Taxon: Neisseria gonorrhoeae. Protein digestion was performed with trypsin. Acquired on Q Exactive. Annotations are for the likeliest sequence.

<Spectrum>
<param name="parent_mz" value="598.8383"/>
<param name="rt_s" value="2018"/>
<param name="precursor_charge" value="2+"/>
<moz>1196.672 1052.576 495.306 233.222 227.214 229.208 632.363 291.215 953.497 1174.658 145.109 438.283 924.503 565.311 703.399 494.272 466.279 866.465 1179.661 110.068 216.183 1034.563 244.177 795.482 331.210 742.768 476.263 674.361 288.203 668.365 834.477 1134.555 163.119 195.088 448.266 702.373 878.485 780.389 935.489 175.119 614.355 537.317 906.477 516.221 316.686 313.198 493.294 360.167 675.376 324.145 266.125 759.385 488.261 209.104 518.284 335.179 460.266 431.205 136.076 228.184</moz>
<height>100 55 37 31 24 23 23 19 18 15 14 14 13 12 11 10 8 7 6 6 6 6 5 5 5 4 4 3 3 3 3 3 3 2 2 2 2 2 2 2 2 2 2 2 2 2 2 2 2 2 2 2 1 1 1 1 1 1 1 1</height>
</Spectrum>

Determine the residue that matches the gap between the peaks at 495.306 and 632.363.
The step is 137.057; histidine (H) has residue mass 137.059 and matches it.

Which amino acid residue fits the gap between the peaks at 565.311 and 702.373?
The step is 137.062; histidine (H) has residue mass 137.059 and matches it.

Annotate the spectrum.
291.215 -> y1 +K(itraq4) | 438.283 -> y2 +F | 495.306 -> y3 +G | 632.363 -> y4 +H | 316.686 -> y4++ | 703.399 -> y5 +A | 866.465 -> y6 +Y | 953.497 -> y7 +S | 244.177 -> b1 +(itraq4)-V | 331.210 -> b2 +S | 494.272 -> b3 +Y | 565.311 -> b4 +A | 702.373 -> b5 +H | 759.385 -> b6 +G | 614.355 -> y4-H2O | 935.489 -> y7-H2O | 313.198 -> b2-H2O | 476.263 -> b3-H2O | 216.183 -> a1 | 466.279 -> a3 | 537.317 -> a4 | 1196.672 -> parent | 266.125 -> int. AHG | 136.076 -> immonium Y | 145.109 -> intact tag

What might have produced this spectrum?
1. (itraq4)-VSYAHGFK(itraq4) - 99%

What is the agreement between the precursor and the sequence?
Referenced to the computed m/z of 598.8369, the error is +2.3 ppm.

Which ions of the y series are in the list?
y1, y2, y3, y4, y5, y6 and y7.

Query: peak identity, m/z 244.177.
m/z 244.177 is b1: the first residue (V), charge 1+.